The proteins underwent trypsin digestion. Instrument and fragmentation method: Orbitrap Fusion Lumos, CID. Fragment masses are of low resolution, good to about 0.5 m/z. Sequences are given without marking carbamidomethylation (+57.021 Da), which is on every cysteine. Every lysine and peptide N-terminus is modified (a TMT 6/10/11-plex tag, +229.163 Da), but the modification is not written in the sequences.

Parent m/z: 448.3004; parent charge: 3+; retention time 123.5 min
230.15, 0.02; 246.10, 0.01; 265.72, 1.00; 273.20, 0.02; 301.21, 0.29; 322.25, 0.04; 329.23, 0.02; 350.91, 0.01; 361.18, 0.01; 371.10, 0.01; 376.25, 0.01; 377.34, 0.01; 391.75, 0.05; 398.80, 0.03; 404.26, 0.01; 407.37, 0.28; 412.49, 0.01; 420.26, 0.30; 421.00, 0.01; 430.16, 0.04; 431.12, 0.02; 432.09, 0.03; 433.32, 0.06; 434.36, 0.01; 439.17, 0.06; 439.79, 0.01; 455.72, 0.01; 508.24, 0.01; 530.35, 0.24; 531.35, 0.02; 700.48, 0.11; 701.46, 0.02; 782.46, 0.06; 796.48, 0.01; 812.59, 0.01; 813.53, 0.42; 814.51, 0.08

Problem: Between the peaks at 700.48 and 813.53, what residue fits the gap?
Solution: A difference of 113.05 is observed; it matches leucine or isoleucine (L/I), residue mass 113.08.

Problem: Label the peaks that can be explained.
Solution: 433.32 [y2]; 530.35 [y3]; 265.72 [y3(2+)]; 322.25 [y4(2+)]; 700.48 [b4]; 813.53 [b5]; 407.37 [b5(2+)]; 434.36 [y2 iso1]; 531.35 [y3 iso1]; 701.46 [b4 iso1]; 814.51 [b5 iso1]

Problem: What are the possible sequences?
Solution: IIPFLPGK
Match probability: 98%

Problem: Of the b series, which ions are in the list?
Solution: b4 and b5.

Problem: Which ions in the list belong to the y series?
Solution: y2, y3 and y4.